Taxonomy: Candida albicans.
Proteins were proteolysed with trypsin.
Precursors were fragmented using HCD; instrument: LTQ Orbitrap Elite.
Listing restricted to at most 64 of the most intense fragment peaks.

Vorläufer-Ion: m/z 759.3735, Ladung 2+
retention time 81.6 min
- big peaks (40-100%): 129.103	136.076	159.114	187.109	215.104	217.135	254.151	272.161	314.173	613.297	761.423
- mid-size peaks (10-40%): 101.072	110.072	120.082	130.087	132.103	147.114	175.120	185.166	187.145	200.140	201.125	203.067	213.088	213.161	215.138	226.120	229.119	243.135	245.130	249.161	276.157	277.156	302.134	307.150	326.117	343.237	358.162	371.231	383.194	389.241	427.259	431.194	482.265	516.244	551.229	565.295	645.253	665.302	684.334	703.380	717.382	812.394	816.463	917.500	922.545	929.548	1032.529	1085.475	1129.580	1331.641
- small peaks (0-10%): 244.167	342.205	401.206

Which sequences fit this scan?
SVDSPDSLDNVLEK
ID confidence: 0.99

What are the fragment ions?
y1 147.114, y2 276.157, y3 389.241, y6 717.382, y8 917.500, y9 1032.529, y10 1129.580, y10^2 565.295, y12 1331.641, b2 187.109, b3 302.134, y1-18 129.103, y1-17 130.087, y3-18 371.231, a2 159.114, int(VLE) 342.205

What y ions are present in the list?
y1, y2, y3, y6, y8, y9, y10 and y12.